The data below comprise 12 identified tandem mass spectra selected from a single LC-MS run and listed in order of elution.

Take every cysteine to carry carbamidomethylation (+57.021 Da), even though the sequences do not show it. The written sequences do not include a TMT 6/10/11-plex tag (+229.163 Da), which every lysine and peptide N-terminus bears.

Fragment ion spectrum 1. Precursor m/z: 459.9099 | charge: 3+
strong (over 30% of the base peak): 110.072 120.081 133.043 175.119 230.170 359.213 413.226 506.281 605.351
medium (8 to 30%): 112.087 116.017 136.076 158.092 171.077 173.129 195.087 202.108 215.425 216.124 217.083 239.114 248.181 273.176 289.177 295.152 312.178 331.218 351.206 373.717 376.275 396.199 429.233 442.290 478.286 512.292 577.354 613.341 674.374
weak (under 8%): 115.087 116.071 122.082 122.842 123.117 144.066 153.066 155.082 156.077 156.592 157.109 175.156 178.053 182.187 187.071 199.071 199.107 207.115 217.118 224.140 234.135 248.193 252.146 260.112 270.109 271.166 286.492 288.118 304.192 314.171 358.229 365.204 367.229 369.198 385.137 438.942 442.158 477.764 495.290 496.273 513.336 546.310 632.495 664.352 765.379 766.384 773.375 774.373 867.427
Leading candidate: EFVCTVTHR (prob. 99%)
Chemical formula: C57[13C]4H97N16[15N]O17S; Mass error: +0.4 ppm; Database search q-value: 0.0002; Neutral mass: 1376.708 Da
Ion assignments:
110.072: immonium H
112.087: immonium R-NH3
120.081: immonium F
133.043: immonium C(cam)
156.592: y2^2
157.109: y1-H2O
158.092: y1-NH3
175.119: y1
207.115: y3^2
230.170: intact tag
239.114: internal TH
295.152: y2-NH3
312.178: y2
331.218: a1
359.213: b1
396.199: y3-NH3
413.226: y3
478.286: a2
506.281: b2
512.292: y4
577.354: a3
605.351: b3
613.341: y5
765.379: b4
773.375: y6

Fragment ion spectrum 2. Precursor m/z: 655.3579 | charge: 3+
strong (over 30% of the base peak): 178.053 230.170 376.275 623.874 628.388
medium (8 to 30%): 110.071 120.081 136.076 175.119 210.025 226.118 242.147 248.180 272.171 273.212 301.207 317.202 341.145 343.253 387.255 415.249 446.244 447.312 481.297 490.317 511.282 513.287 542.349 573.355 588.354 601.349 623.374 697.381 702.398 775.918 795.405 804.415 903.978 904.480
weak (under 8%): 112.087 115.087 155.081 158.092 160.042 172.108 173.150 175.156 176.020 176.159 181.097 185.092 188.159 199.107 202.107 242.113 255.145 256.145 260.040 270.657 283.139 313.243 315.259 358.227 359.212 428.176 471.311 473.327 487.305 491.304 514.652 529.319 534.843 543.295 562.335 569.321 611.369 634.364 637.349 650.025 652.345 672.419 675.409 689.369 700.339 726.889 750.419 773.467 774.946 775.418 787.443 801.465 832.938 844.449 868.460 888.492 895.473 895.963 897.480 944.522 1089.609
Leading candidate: SIGNTVSPQDVM(ox)NK (prob. 90%)
Chemical formula: C77[13C]8H144N20[15N]2O28S; Mass error: +3.5 ppm; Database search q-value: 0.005; Neutral mass: 1963.052 Da
Ion assignments:
230.170: intact tag
317.202: b1
376.275: y1
487.305: b3
490.317: y2
573.355: a4
601.349: b4
637.349: y3
672.419: y4-CH4SO
702.398: b5
773.467: a6
801.465: b6
888.492: b7

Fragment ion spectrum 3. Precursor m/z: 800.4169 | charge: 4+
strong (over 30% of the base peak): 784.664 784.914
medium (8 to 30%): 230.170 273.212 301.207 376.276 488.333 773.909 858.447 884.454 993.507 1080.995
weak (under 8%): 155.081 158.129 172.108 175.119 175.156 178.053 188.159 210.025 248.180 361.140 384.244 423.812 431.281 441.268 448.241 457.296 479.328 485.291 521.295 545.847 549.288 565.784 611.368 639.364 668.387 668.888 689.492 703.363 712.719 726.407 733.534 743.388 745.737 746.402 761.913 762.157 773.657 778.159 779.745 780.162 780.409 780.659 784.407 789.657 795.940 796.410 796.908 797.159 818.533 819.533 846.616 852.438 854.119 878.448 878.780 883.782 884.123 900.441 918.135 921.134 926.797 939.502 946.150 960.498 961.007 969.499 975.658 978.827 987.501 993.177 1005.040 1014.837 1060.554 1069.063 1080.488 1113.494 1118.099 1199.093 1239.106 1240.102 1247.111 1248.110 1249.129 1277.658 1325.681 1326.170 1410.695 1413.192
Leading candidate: AM(ox)TPGCTVQACGLRDNMDELKK (prob. 99%)
Chemical formula: C124[13C]12H231N34[15N]3O42S4; Mass error: +3.5 ppm; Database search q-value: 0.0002; Neutral mass: 3197.638 Da
Ion assignments:
230.170: intact tag
273.212: a1
301.207: b1
376.276: y1
384.244: b2-CH4SO
423.812: y3^2
448.241: b2
479.328: y4-H2O^2
485.291: b3-CH4SO
488.333: y4^2
521.295: a3
545.847: y5^2
549.288: b3
611.368: y6^2
639.364: b5-CH4SO
668.387: y7^2
668.888: y7^2 M+1
703.363: b5
712.719: y14^3
733.534: y2
745.737: y15^3
846.616: y3
884.123: y19^3
900.441: b7-CH4SO
960.498: y12-NH3^2
961.007: y12-NH3^2 M+1
975.658: y4
1118.099: y15^2
1325.681: y19^2

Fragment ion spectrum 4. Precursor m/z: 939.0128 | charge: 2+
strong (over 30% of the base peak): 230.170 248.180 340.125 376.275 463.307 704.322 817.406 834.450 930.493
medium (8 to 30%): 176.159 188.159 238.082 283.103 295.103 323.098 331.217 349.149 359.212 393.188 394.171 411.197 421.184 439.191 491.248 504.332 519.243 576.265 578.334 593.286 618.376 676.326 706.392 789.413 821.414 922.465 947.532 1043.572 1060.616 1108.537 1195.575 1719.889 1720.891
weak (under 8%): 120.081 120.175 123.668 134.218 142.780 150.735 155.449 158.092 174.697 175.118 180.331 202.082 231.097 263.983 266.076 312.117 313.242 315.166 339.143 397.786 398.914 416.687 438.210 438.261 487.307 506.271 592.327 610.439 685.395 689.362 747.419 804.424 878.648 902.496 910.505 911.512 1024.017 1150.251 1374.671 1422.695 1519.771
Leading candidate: ECGQLLISENQK (prob. 99%)
Chemical formula: C74[13C]8H139N19[15N]2O26S; Mass error: -1.0 ppm; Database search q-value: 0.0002; Neutral mass: 1876.011 Da
Ion assignments:
230.170: intact tag
331.217: a1
359.212: b1
376.275: y1
487.307: y2-NH3
491.248: a2
504.332: y2
519.243: b2
576.265: b3
618.376: y3
676.326: a4
704.322: b4
747.419: y4
789.413: a5
817.406: b5
834.450: y5
902.496: a6
930.493: b6
947.532: y6
1043.572: b7
1060.616: y7

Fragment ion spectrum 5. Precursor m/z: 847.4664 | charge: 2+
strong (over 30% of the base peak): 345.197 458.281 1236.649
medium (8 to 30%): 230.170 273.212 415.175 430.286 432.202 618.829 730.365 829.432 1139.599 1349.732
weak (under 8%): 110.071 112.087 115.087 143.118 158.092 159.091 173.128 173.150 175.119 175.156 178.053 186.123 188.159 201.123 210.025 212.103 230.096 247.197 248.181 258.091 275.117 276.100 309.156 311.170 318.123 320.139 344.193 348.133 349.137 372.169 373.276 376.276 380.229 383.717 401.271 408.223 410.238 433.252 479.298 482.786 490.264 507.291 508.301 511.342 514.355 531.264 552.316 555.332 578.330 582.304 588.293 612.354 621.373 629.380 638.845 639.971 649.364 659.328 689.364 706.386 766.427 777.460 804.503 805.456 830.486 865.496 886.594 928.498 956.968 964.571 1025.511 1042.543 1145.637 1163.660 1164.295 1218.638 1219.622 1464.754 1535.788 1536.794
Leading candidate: DIPPNVVAAGVPCR (prob. 99%)
Chemical formula: C71[13C]4H125N20[15N]O21S; Mass error: -0.1 ppm; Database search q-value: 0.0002; Neutral mass: 1692.918 Da
Ion assignments:
112.087: immonium R-NH3
158.092: y1-NH3
175.119: y1
212.103: internal PN
230.096: internal PC-CO
230.170: intact tag
258.091: internal PC
309.156: internal PPN
311.170: internal PNV
318.123: y2-NH3
345.197: b1
408.223: internal PPNV
410.238: internal PNVV
415.175: y3-NH3
430.286: a2
432.202: y3
458.281: b2
507.291: internal PPNVV
531.264: y4
552.316: internal PNVVAA
555.332: b3
578.330: internal PPNVVA
588.293: y5
618.829: y12^2
659.328: y6
730.365: y7
766.427: b5
829.432: y8
865.496: b6
928.498: y9
964.571: b7
1025.511: y10-NH3
1042.543: y10
1139.599: y11
1163.660: b10
1219.622: y12-NH3
1236.649: y12
1349.732: y13

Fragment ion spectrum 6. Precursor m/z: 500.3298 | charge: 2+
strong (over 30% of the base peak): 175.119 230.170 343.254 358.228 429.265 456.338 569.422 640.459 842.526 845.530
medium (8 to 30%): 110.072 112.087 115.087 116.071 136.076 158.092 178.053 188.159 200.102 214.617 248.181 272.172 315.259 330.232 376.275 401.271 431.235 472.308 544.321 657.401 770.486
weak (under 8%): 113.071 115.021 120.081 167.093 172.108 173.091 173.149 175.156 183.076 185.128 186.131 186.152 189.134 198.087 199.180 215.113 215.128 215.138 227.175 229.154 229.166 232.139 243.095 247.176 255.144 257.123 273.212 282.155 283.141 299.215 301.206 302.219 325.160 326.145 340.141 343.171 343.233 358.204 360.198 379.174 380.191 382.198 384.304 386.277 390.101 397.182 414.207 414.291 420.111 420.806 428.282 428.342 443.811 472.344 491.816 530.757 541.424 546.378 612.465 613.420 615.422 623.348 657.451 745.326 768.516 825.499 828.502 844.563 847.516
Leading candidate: LLLAQGR (prob. 98%)
Chemical formula: C42[13C]4H83N12[15N]O11; Mass error: +1.1 ppm; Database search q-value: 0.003; Neutral mass: 998.645 Da
Ion assignments:
112.087: immonium R-NH3
158.092: y1-NH3
175.119: y1
215.113: y2-NH3
230.170: intact tag
232.139: y2
257.123: internal AQG
315.259: a1
343.171: y3-NH3
343.254: b1
360.198: y3
414.207: y4-NH3
428.342: a2
431.235: y4
456.338: b2
491.816: prec-NH3^2
541.424: a3
544.321: y5
569.422: b3
612.465: a4
640.459: b4
657.401: y6
768.516: b5

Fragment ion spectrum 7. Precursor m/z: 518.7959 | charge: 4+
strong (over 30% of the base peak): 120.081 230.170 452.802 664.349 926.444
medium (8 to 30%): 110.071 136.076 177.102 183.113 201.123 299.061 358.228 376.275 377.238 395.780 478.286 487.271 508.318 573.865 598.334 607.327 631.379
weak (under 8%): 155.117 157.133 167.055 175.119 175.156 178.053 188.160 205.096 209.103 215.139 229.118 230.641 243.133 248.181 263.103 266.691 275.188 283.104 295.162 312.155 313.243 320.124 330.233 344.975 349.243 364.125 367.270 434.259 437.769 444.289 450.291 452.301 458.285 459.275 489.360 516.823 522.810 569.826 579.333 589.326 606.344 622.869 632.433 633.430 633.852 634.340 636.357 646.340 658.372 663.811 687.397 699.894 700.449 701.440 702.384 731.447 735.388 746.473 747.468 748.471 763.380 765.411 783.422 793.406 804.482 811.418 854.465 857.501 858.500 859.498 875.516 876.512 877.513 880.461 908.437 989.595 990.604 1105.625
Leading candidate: FTEGFDIENGKK (prob. 99%)
Chemical formula: C86[13C]12H153N18[15N]3O27; Mass error: -0.6 ppm; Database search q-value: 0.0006; Neutral mass: 2071.154 Da
Ion assignments:
120.081: immonium F
177.102: internal GF-CO
201.123: internal DI-CO
205.096: internal GF
215.139: internal IE-CO
229.118: internal DI
230.170: intact tag
243.133: internal IE
263.103: internal FD
320.124: internal GFD
349.243: a1
367.270: y2^2
376.275: y1
377.238: b1
395.780: y3^2
444.289: y4-NH3^2
450.291: a2
452.802: y4^2
478.286: b2
508.318: y5-H2O^2
573.865: y6^2
579.333: a3
607.327: b3
622.869: y7-NH3^2
631.379: y7^2
636.357: a4
646.340: b4-H2O
658.372: internal ENGK
664.349: b4
783.422: a5
793.406: b5-H2O
811.418: b5
908.437: b6-H2O
926.444: b6

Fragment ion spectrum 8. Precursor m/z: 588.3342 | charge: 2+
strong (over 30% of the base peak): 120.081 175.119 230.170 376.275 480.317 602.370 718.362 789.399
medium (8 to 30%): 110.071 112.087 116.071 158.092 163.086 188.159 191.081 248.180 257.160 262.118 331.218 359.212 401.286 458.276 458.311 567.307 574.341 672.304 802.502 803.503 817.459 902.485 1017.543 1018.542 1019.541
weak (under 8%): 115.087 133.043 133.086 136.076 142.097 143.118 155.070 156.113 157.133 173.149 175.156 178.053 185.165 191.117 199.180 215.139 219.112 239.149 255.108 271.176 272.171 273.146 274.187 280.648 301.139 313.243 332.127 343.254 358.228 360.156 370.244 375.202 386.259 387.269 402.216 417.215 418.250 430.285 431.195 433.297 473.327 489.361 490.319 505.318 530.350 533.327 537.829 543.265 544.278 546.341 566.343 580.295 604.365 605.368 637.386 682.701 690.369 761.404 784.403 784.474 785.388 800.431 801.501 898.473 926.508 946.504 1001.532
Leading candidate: EVMEALVR (prob. 98%)
Chemical formula: C48[13C]4H91N12[15N]O15S; Mass error: -3.8 ppm; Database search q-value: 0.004; Neutral mass: 1174.654 Da
Ion assignments:
112.087: immonium R-NH3
158.092: y1-NH3
175.119: y1
230.170: intact tag
257.160: y2-NH3
274.187: y2
331.218: a1
332.127: internal MEA
359.212: b1
360.156: internal VME
370.244: y3-NH3
387.269: y3
430.285: a2
431.195: internal VMEA
458.276: b2
458.311: y4
690.369: a4
718.362: b4
761.404: a5
789.399: b5
800.431: y7-NH3
817.459: y7
902.485: b6

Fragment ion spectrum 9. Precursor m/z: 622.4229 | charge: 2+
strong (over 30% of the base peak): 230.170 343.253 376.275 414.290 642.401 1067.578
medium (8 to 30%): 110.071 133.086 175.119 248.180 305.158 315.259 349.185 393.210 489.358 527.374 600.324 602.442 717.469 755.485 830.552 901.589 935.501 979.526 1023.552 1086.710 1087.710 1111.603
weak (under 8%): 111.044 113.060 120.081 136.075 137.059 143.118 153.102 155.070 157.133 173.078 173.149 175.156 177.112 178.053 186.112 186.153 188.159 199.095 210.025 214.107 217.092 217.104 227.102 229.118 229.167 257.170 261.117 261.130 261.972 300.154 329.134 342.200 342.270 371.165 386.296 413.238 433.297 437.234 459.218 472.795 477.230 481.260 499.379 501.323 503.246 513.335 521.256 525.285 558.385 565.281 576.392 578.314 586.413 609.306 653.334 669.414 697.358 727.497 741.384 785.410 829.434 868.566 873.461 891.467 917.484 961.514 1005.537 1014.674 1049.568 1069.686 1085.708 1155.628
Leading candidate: IAIDILK (prob. 99%)
Chemical formula: C53[13C]8H108N10[15N]2O14; Mass error: -0.4 ppm; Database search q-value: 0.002; Neutral mass: 1242.831 Da
Ion assignments:
230.170: intact tag
300.154: internal AID
315.259: a1
342.200: internal IDI
343.253: b1
376.275: y1
386.296: a2
413.238: internal AIDI
414.290: b2
489.358: y2
499.379: a3
527.374: b3
602.442: y3
642.401: b4
717.469: y4
755.485: b5
830.552: y5
868.566: b6
901.589: y6

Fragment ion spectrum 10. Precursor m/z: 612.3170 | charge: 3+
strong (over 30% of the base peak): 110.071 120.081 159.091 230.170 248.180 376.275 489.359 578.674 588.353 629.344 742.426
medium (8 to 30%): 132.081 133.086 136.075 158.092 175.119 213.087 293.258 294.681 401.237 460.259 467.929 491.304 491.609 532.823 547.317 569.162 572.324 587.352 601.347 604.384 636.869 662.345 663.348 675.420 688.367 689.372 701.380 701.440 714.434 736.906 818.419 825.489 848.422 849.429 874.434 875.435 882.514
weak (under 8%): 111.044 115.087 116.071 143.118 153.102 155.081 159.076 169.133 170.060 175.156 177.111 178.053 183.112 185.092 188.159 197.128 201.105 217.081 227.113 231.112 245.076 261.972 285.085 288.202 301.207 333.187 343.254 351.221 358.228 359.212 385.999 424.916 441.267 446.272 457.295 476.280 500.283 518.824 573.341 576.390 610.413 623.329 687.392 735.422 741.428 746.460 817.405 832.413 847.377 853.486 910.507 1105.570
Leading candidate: ETIDEGLWDTLSAR (prob. 90%)
Chemical formula: C77[13C]4H128N19[15N]O28; Mass error: -1.1 ppm; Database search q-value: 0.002; Neutral mass: 1833.929 Da
Ion assignments:
158.092: y1-NH3
159.091: immonium W
175.119: y1
230.170: intact tag
333.187: y3
359.212: b1
446.272: y4
460.259: b2
547.317: y5
573.341: b3
662.345: y6
688.367: b4
817.405: b5
848.422: y7
874.434: b6

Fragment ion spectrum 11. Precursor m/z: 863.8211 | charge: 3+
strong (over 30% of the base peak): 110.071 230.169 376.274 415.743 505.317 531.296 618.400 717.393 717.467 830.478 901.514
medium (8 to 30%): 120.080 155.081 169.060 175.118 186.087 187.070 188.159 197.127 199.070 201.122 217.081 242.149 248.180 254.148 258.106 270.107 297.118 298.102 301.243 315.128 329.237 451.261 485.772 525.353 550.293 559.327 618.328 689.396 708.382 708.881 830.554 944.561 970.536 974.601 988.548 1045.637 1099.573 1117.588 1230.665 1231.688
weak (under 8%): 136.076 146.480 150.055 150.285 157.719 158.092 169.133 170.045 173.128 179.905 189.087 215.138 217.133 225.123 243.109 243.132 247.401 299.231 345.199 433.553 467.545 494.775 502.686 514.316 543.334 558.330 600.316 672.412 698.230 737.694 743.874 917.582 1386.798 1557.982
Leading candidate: VSDSVLASEIQGEAGSLVIEK (prob. 99%)
Chemical formula: C107[13C]8H195N25[15N]2O39; Mass error: +3.9 ppm; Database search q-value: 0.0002; Neutral mass: 2588.441 Da
Ion assignments:
158.092: internal QG-CO
169.060: internal GE-H2O
173.128: internal SL-CO
186.087: internal QG
187.070: internal GE
189.087: internal SE-CO
199.070: internal SE-H2O
201.122: internal SL
215.138: internal EI-CO
217.081: internal SE
225.123: internal EI-H2O
230.169: intact tag
242.149: internal IQ
243.132: internal EI
258.106: internal GEA
297.118: internal QGE-H2O
301.243: a1
315.128: internal QGE
329.237: b1
376.274: y1
505.317: y2
514.316: y8-H2O^2
531.296: b3
600.316: b4-H2O
618.328: b4
618.400: y3
689.396: a5
717.393: b5
717.467: y4
830.478: b6
830.554: y5
901.514: b7
917.582: y6
970.536: b8-H2O
974.601: y7
988.548: b8
1045.637: y8
1099.573: b9-H2O
1117.588: b9
1230.665: b10

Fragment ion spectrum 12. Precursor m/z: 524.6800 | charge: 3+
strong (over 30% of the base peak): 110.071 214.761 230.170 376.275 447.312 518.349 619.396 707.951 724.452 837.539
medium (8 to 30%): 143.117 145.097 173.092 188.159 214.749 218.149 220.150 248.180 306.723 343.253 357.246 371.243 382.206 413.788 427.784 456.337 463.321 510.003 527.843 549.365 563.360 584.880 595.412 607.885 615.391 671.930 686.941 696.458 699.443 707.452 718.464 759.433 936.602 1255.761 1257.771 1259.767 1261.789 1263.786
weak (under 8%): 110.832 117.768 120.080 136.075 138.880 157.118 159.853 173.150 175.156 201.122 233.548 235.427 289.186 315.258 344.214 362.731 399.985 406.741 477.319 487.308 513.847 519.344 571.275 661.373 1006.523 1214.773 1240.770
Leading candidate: IIRELVTAAK (prob. 99%)
Chemical formula: C66[13C]8H132N16[15N]2O18; Mass error: +0.4 ppm; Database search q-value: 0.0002; Neutral mass: 1571.018 Da
Ion assignments:
145.097: internal TA-CO
173.092: internal TA
201.122: internal VT
230.170: intact tag
306.723: b3^2
315.258: a1
343.253: b1
362.731: b4-NH3^2
371.243: b4^2
376.275: y1
427.784: b5^2
447.312: y2
456.337: b2
477.319: b6^2
518.349: y3
527.843: b7^2
563.360: b8^2
595.412: b3-NH3
615.391: y9^2
619.396: y4
718.464: y5
724.452: b4-NH3
837.539: b5-NH3
936.602: b6-NH3

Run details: Proteolysis was carried out with trypsin.